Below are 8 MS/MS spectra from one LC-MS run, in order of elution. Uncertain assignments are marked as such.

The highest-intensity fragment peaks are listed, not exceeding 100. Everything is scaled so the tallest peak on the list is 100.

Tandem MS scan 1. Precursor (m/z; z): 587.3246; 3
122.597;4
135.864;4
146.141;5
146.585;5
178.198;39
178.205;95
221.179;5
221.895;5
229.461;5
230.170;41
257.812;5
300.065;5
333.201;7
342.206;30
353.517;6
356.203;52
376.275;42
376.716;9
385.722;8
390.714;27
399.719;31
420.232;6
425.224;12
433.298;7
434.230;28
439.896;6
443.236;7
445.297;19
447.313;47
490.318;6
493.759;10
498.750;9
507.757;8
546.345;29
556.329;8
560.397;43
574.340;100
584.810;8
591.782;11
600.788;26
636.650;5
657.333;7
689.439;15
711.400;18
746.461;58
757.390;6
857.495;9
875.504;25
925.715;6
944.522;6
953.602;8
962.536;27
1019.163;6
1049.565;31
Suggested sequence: (+229.16)-KSEHSSEGELAK(+229.16) (more likely than not); K(+229.16)SEHSSEGELAK(+229.16) (less likely)
Too few site-determining ions to place the modification firmly.
Annotation under the best match: 376.28 y1, 447.31 y2, 560.40 y3, 689.44 y4, 746.46 y5, 875.50 y6, 962.54 y7, 1049.57 y8, 445.30 b2, 574.34 b3, 711.40 b4, 356.20 b4²⁺, 399.72 b5²⁺, 443.24 b6²⁺, 507.76 b7²⁺, 600.79 b9²⁺, 657.33 b10²⁺, 857.50 y6-H2O, 944.52 y7-H2O, 584.81 y9-H2O²⁺, 556.33 b3-H2O, 390.71 b5-H2O²⁺, 434.23 b6-H2O²⁺, 498.75 b7-H2O²⁺, 591.78 b9-H2O²⁺, 546.35 a3, 230.17 whole tag

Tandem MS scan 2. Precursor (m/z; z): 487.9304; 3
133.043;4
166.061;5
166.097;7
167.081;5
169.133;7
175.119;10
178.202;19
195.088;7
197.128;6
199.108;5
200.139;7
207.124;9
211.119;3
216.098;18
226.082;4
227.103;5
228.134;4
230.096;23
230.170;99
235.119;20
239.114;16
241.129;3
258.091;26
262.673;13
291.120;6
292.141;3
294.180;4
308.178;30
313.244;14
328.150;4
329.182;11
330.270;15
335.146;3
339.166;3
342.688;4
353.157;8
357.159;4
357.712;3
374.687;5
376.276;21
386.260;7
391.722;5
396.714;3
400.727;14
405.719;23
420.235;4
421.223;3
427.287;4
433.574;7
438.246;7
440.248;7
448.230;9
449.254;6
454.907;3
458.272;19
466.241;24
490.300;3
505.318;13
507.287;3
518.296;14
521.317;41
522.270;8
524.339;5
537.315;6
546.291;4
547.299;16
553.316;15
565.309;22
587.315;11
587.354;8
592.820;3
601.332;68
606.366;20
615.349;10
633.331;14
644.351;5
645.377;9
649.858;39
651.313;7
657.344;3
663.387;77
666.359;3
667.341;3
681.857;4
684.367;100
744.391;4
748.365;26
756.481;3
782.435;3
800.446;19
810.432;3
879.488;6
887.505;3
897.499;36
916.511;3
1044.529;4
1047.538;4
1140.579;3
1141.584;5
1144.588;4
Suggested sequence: VPC(+57.02)K(+229.16)PETVM(+15.99)R (highly likely)
Annotation: 175.12 y1, 421.22 y3, 522.27 y4, 651.31 y5, 748.37 y6, 374.69 y6²⁺, 553.32 y7²⁺, 633.33 y8²⁺, 681.86 y9²⁺, 454.91 y9³⁺, 197.13 b2, 357.16 b3, 357.71 b4²⁺, 458.27 y4-CH4SO, 587.32 y5-CH4SO, 684.37 y6-CH4SO, 342.69 y6-CH4SO²⁺, 521.32 y7-CH4SO²⁺, 601.33 y8-CH4SO²⁺, 649.86 y9-CH4SO²⁺, 169.13 a2, 133.04 immonium C(cam), 230.17 whole tag

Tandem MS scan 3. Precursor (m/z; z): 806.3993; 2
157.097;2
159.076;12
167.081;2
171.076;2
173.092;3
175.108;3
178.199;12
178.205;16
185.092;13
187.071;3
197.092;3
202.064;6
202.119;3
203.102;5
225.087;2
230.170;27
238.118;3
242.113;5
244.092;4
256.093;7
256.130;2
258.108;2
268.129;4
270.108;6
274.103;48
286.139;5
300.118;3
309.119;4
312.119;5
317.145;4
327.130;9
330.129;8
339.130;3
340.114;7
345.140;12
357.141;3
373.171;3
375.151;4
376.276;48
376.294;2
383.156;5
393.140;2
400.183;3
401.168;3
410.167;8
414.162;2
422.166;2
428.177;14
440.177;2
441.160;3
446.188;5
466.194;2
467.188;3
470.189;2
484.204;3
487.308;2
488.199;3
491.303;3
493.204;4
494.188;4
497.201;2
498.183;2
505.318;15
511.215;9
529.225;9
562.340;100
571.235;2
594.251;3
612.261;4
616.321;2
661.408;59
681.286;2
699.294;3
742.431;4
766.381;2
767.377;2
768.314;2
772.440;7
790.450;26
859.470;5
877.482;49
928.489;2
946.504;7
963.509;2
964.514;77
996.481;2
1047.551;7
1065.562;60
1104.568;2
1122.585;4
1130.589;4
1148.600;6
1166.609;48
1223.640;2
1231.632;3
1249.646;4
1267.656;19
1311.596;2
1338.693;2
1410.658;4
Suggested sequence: TGDATTTSSEVGEK(+229.16) (almost certain)
Annotation: 376.28 y1, 505.32 y2, 562.34 y3, 661.41 y4, 790.45 y5, 877.48 y6, 964.51 y7, 1065.56 y8, 1166.61 y9, 1267.66 y10, 1338.69 y11, 159.08 b2, 274.10 b3, 345.14 b4, 446.19 b5, 487.31 y2-H2O, 772.44 y5-H2O, 859.47 y6-H2O, 946.50 y7-H2O, 1047.55 y8-H2O, 1148.60 y9-H2O, 1249.65 y10-H2O, 256.09 b3-H2O, 327.13 b4-H2O, 428.18 b5-H2O, 529.23 b6-H2O, 317.15 a4, 157.10 int VG, 173.09 int AT, 175.11 int TT-CO, 185.09 int TT-H2O, 187.07 int DA, 203.10 int TT, 244.09 int GDA, 268.13 int EVG-H2O, 286.14 int EVG, 373.17 int SEVG, 230.17 whole tag

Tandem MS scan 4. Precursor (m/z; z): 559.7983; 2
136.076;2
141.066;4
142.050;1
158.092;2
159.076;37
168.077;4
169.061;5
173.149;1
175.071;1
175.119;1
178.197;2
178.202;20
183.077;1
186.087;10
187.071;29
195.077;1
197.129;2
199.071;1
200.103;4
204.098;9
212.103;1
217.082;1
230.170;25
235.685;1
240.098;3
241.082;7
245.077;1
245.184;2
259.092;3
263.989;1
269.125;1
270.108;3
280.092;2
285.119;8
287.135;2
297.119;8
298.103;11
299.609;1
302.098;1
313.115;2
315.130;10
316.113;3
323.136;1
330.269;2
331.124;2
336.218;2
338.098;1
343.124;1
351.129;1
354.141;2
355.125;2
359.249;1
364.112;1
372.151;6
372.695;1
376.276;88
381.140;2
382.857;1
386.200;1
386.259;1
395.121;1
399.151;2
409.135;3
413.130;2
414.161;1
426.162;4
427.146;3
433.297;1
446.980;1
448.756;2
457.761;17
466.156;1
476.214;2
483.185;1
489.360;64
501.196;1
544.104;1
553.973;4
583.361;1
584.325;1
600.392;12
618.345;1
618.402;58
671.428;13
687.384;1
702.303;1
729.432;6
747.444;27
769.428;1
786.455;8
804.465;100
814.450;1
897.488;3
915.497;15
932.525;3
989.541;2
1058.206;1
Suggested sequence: DAQGEELK(+229.16) (almost certain)
Annotation: 376.28 y1, 489.36 y2, 618.40 y3, 747.44 y4, 804.47 y5, 932.53 y6, 187.07 b2, 315.13 b3, 372.15 b4, 501.20 b5, 359.25 y1-NH3, 600.39 y3-H2O, 729.43 y4-H2O, 786.46 y5-H2O, 915.50 y6-NH3, 457.76 y6-H2O²⁺, 169.06 b2-H2O, 297.12 b3-H2O, 298.10 b3-NH3, 354.14 b4-H2O, 355.13 b4-NH3, 483.19 b5-H2O, 159.08 a2, 287.14 a3, 158.09 int QG-CO, 186.09 int QG, 200.10 int AQ, 241.08 int EE-H2O, 259.09 int EE, 316.11 int GEE, 230.17 whole tag

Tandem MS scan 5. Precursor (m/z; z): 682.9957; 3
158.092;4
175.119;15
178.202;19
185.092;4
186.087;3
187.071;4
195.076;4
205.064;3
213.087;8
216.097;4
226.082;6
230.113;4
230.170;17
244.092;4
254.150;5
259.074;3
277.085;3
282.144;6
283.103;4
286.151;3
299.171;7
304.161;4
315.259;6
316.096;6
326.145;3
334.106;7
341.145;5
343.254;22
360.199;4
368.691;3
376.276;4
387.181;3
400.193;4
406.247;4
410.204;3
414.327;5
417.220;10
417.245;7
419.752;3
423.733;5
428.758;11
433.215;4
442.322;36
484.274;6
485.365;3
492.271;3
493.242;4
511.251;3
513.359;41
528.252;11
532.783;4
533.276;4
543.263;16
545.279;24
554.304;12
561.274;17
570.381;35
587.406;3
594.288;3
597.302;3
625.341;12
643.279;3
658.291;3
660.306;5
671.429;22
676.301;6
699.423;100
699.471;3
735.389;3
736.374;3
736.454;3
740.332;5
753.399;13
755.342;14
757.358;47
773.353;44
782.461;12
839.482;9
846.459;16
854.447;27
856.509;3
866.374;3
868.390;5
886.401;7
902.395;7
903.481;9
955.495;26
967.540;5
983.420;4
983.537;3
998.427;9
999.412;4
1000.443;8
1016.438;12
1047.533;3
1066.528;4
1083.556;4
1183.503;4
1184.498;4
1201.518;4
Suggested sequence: (+229.16)-LVAGEM(+15.99)GQNEP(+15.99)DQGGQR (about even)
Annotation: 175.12 y1, 360.20 y3, 417.22 y4, 545.28 y5, 660.31 y6, 773.35 y7, 387.18 y7²⁺, 902.40 y8, 1016.44 y9, 1201.52 y11, 343.25 b1, 442.32 b2, 513.36 b3, 570.38 b4, 699.42 b5, 846.46 b6, 903.48 b7, 158.09 y1-NH3, 286.15 y2-NH3, 400.19 y4-NH3, 528.25 y5-NH3, 643.28 y6-NH3, 755.34 y7-H2O, 998.43 y9-H2O, 999.41 y9-NH3, 1183.50 y11-H2O, 1184.50 y11-NH3, 782.46 b6-CH4SO, 839.48 b7-CH4SO, 967.54 b8-CH4SO, 315.26 a1, 414.33 a2, 485.37 a3, 671.43 a5, 186.09 int GQ, 187.07 int GE, 205.06 int M(+15.99)G, 216.10 int NE-CO, 226.08 int NE-H2O, 244.09 int NE, 259.07 int EM(+15.99)-H2O, 277.09 int EM(+15.99), 316.10 int GEM(+15.99)-H2O, 334.11 int GEM(+15.99), 230.17 whole tag

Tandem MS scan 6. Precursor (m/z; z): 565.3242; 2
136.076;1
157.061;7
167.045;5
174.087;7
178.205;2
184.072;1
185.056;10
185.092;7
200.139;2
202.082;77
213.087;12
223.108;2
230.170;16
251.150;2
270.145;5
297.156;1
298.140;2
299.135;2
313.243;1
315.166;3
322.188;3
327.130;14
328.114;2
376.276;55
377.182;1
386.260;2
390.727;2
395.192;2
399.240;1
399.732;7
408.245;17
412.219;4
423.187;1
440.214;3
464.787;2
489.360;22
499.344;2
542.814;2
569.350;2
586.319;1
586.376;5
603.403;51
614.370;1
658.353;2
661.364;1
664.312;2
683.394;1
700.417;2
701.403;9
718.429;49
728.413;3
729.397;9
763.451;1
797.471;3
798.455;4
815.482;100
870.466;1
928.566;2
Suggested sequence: SNLPDNLK(+229.16) (almost certain)
Annotation: 376.28 y1, 489.36 y2, 603.40 y3, 718.43 y4, 815.48 y5, 408.25 y5²⁺, 928.57 y6, 464.79 y6²⁺, 202.08 b2, 315.17 b3, 412.22 b4, 586.38 y3-NH3, 700.42 y4-H2O, 701.40 y4-NH3, 797.47 y5-H2O, 798.46 y5-NH3, 399.24 y5-H2O²⁺, 399.73 y5-NH3²⁺, 184.07 b2-H2O, 185.06 b2-NH3, 297.16 b3-H2O, 298.14 b3-NH3, 395.19 b4-NH3, 174.09 a2, 185.09 int PD-CO, 213.09 int PD, 327.13 int PDN, 440.21 int NLPD, 230.17 whole tag

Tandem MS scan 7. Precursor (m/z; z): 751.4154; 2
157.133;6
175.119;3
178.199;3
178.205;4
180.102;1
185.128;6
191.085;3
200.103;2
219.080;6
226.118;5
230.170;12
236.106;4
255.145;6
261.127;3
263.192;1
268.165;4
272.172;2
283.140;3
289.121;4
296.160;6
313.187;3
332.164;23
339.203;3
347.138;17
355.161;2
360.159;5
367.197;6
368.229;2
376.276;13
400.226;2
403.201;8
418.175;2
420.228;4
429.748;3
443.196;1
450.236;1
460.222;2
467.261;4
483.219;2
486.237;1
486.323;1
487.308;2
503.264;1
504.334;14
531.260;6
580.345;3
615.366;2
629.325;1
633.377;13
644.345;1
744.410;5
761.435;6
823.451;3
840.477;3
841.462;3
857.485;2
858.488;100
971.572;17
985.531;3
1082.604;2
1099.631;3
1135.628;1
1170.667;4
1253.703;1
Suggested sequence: AIM(+15.99)AQLPQEQK(+229.16) (almost certain)
Annotation: 376.28 y1, 504.33 y2, 633.38 y3, 761.44 y4, 858.49 y5, 429.75 y5²⁺, 971.57 y6, 1099.63 y7, 1170.67 y8, 185.13 b2, 332.16 b3, 403.20 b4, 531.26 b5, 644.35 b6, 486.32 y2-H2O, 487.31 y2-NH3, 615.37 y3-H2O, 744.41 y4-NH3, 840.48 y5-H2O, 841.46 y5-NH3, 1082.60 y7-NH3, 1253.70 y9-CH4SO, 268.17 b3-CH4SO, 339.20 b4-CH4SO, 467.26 b5-CH4SO, 580.35 b6-CH4SO, 157.13 a2, 503.26 a5, 191.09 int M(+15.99)A-CO, 200.10 int AQ, 219.08 int M(+15.99)A, 226.12 int PQ, 261.13 int IM(+15.99), 313.19 int AQL, 347.14 int M(+15.99)AQ, 355.16 int PQE, 460.22 int IM(+15.99)AQ, 483.22 int PQEQ, 230.17 whole tag

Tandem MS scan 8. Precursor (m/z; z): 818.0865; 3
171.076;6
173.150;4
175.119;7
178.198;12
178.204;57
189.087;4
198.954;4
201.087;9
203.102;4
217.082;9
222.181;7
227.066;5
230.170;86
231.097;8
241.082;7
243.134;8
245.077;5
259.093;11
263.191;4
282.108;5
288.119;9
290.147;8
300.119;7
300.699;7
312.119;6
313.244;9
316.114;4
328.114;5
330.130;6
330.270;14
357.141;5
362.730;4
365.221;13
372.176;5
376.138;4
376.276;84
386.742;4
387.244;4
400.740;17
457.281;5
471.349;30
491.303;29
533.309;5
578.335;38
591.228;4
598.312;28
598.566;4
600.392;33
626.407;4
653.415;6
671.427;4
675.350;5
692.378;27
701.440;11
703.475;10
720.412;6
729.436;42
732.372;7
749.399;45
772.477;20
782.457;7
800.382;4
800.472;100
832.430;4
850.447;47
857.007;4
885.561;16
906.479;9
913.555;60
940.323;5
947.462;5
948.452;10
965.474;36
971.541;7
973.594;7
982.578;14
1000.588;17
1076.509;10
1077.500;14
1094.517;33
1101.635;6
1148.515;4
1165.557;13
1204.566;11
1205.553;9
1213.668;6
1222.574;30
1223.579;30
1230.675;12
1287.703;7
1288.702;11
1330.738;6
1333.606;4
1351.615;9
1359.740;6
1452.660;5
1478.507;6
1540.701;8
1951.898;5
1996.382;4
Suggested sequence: K(+229.16)LEEALSTEGAEDTGNSDK(+229.16) (more likely than not); (+229.16)-KLEEALSTEGAEDTGNSDK(+229.16) (less likely)
Too few site-determining ions to place the modification firmly.
Annotation under the best match: 376.28 y1, 491.30 y2, 578.34 y3, 692.38 y4, 749.40 y5, 850.45 y6, 965.47 y7, 1094.52 y8, 1165.56 y9, 1222.57 y10, 1351.62 y11, 1452.66 y12, 471.35 b2, 600.39 b3, 300.70 b3²⁺, 729.44 b4, 365.22 b4²⁺, 800.47 b5, 400.74 b5²⁺, 913.56 b6, 457.28 b6²⁺, 1000.59 b7, 1101.64 b8, 1230.68 b9, 1287.70 b10, 675.35 y4-NH3, 732.37 y5-NH3, 832.43 y6-H2O, 947.46 y7-H2O, 948.45 y7-NH3, 1076.51 y8-H2O, 1204.57 y10-H2O, 1205.55 y10-NH3, 1333.61 y11-H2O, 782.46 b5-H2O, 982.58 b7-H2O, 330.27 a1, 701.44 a4, 772.48 a5, 885.56 a6, 171.08 int ST-H2O, 189.09 int ST, 201.09 int EA, 203.10 int TE-CO, 217.08 int DT, 227.07 int ED-H2O, 231.10 int TE, 241.08 int EE-H2O, 243.13 int LE, 245.08 int ED, 259.09 int EE, 288.12 int TEG, 312.12 int EEA-H2O, 316.11 int AED, 330.13 int EEA, 372.18 int LEE, 230.17 whole tag, 1223.58 y10 M+1, 1288.70 b10 M+1

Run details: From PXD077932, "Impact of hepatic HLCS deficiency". In terms of species, the sample is from Mus musculus. Experimental condition: run type: fraction series; material: liver; genotype: Hlcs floxed; time: 24 h fasted; tmt mix: eGFP-injected control and iCre-injected Hlcs liver knockout; fraction: 23. The peptides come from proteins digested with trypsin. Spectra were acquired by HCD fragmentation; the instrument was Orbitrap Fusion Lumos.